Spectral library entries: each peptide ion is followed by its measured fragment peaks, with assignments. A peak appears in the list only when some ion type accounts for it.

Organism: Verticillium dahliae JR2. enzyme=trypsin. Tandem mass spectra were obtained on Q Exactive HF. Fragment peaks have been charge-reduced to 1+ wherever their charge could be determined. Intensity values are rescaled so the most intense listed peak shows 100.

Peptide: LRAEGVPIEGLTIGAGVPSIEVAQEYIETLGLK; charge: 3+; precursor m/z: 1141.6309
• m_z 254.15 | intensity 10 | ion int. GVP
• m_z 280.17 | intensity 13 | ion int. PSI-H2O
• m_z 298.17 | intensity 13 | ion int. PSI
• m_z 317.22 | intensity 18 | ion y3
• m_z 340.19 | intensity 23 | ion int. PIE
• m_z 397.21 | intensity 14 | ion int. PIEG
• m_z 427.22 | intensity 39 | ion int. PSIE
• m_z 526.29 | intensity 25 | ion int. PSIEV
• m_z 531.35 | intensity 19 | ion y5
• m_z 568.32 | intensity 10 | ion b11^2+
• m_z 598.37 | intensity 16 | ion a6
• m_z 611.34 | intensity 10 | ion int. PIEGLT
• m_z 626.36 | intensity 91 | ion b6
• m_z 660.39 | intensity 22 | ion y6
• m_z 703.90 | intensity 13 | ion b14^2+
• m_z 773.48 | intensity 14 | ion y7
• m_z 836.51 | intensity 22 | ion b8
• m_z 895.48 | intensity 10 | ion y16^2+
• m_z 936.54 | intensity 34 | ion y8
• m_z 965.54 | intensity 31 | ion b9
• m_z 1022.57 | intensity 27 | ion b10
• m_z 1065.58 | intensity 31 | ion y9
• m_z 1135.65 | intensity 31 | ion b11
• m_z 1193.65 | intensity 36 | ion y10
• m_z 1218.69 | intensity 58 | ion b12-H2O
• m_z 1236.70 | intensity 44 | ion b12
• m_z 1264.68 | intensity 69 | ion y11
• m_z 1331.77 | intensity 16 | ion b13-H2O
• m_z 1349.78 | intensity 16 | ion b13
• m_z 1363.75 | intensity 28 | ion y12
• m_z 1492.79 | intensity 37 | ion y13
• m_z 1534.86 | intensity 26 | ion b16
• m_z 1633.92 | intensity 100 | ion b17
• m_z 1789.97 | intensity 86 | ion y16
• m_z 1946.04 | intensity 12 | ion y18
Chance of being right: 99%

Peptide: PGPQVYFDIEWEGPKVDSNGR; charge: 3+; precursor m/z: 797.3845
• m_z 175.12 | intensity 14 | ion y1
• m_z 215.14 | intensity 12 | ion int. IE-CO
• m_z 226.12 | intensity 49 | ion int. PQ
• m_z 243.13 | intensity 12 | ion int. IE
• m_z 283.14 | intensity 19 | ion int. GPQ
• m_z 325.19 | intensity 17 | ion int. PQV
• m_z 380.19 | intensity 42 | ion b4
• m_z 426.16 | intensity 16 | ion int. YFD
• m_z 433.22 | intensity 40 | ion y4
• m_z 451.27 | intensity 15 | ion a5
• m_z 479.26 | intensity 29 | ion b5
• m_z 548.24 | intensity 24 | ion y5
• m_z 647.31 | intensity 26 | ion y6
• m_z 872.46 | intensity 21 | ion y8
• m_z 904.43 | intensity 17 | ion b8
• m_z 929.48 | intensity 100 | ion y9
• m_z 1058.53 | intensity 28 | ion y10
• m_z 1244.60 | intensity 23 | ion y11
• m_z 1373.65 | intensity 16 | ion y12
• m_z 1486.73 | intensity 21 | ion y13
• m_z 1601.75 | intensity 16 | ion y14
• m_z 1748.82 | intensity 36 | ion y15
• m_z 1911.89 | intensity 71 | ion y16
• m_z 2010.96 | intensity 48 | ion y17
• m_z 2390.14 | intensity 14 | ion parent
Chance of being right: 99%

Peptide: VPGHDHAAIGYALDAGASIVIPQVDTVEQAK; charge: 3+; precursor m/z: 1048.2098
• m_z 226.12 | intensity 5 | ion int. PQ
• m_z 300.19 | intensity 27 | ion int. SIV
• m_z 440.21 | intensity 7 | ion int. PQVD
• m_z 475.25 | intensity 7 | ion y4
• m_z 675.37 | intensity 8 | ion y6
• m_z 785.37 | intensity 8 | ion b8
• m_z 790.39 | intensity 7 | ion y7
• m_z 889.46 | intensity 8 | ion y8
• m_z 898.45 | intensity 12 | ion b9
• m_z 1096.55 | intensity 5 | ion y10-H2O
• m_z 1114.57 | intensity 100 | ion y10
• m_z 1118.54 | intensity 12 | ion b11
• m_z 1189.57 | intensity 21 | ion b12
• m_z 1227.66 | intensity 22 | ion y11
• m_z 1302.65 | intensity 5 | ion b13
• m_z 1326.72 | intensity 27 | ion y12
• m_z 1417.69 | intensity 25 | ion b14
• m_z 1488.72 | intensity 15 | ion b15
• m_z 1526.84 | intensity 8 | ion y14
• m_z 1545.75 | intensity 19 | ion b16
• m_z 1616.78 | intensity 17 | ion b17
• m_z 1685.80 | intensity 34 | ion b18-H2O
• m_z 1703.81 | intensity 16 | ion b18
• m_z 1798.88 | intensity 17 | ion b19-H2O
• m_z 1816.89 | intensity 8 | ion b19
• m_z 1915.97 | intensity 9 | ion b20
Chance of being right: 99%

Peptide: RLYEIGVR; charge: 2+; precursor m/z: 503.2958
• m_z 72.08 | intensity 23 | ion imm. V
• m_z 86.10 | intensity 24 | ion imm. L/I
• m_z 112.09 | intensity 10 | ion imm. R-NH3
• m_z 136.08 | intensity 4 | ion imm. Y
• m_z 157.11 | intensity 9 | ion y1-H2O
• m_z 158.09 | intensity 13 | ion y1-NH3
• m_z 175.12 | intensity 58 | ion y1
• m_z 253.17 | intensity 3 | ion b2-NH3
• m_z 314.18 | intensity 3 | ion y3-NH3
• m_z 331.21 | intensity 3 | ion y3
• m_z 444.29 | intensity 16 | ion y4
• m_z 562.30 | intensity 16 | ion b4
• m_z 732.40 | intensity 12 | ion b6
• m_z 736.40 | intensity 11 | ion y6
• m_z 803.48 | intensity 11 | ion a7
• m_z 831.46 | intensity 9 | ion b7
• m_z 849.48 | intensity 12 | ion y7
• m_z 1005.58 | intensity 100 | ion parent
Chance of being right: 99%

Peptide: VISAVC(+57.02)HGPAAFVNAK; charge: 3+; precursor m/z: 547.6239
• m_z 120.08 | intensity 11 | ion imm. F
• m_z 129.10 | intensity 31 | ion y1-H2O
• m_z 130.09 | intensity 9 | ion y1-NH3
• m_z 131.08 | intensity 3 | ion int. SA-CO
• m_z 133.04 | intensity 7 | ion imm. C(cam)
• m_z 147.11 | intensity 19 | ion y1
• m_z 159.08 | intensity 7 | ion int. SA
• m_z 167.09 | intensity 10 | ion int. HG-CO
• m_z 185.16 | intensity 100 | ion a2
• m_z 195.09 | intensity 5 | ion int. HG
• m_z 200.14 | intensity 21 | ion y2-H2O
• m_z 213.16 | intensity 22 | ion b2
• m_z 214.12 | intensity 2 | ion int. VN
• m_z 218.15 | intensity 13 | ion y2
• m_z 258.15 | intensity 6 | ion int. SAV
• m_z 298.10 | intensity 9 | ion int. C(+57.02)H
• m_z 315.17 | intensity 5 | ion y3-NH3
• m_z 332.19 | intensity 20 | ion y3
• m_z 431.26 | intensity 6 | ion y4
• m_z 817.45 | intensity 11 | ion y8
• m_z 874.48 | intensity 29 | ion y9
• m_z 1011.52 | intensity 7 | ion y10
Chance of being right: 99%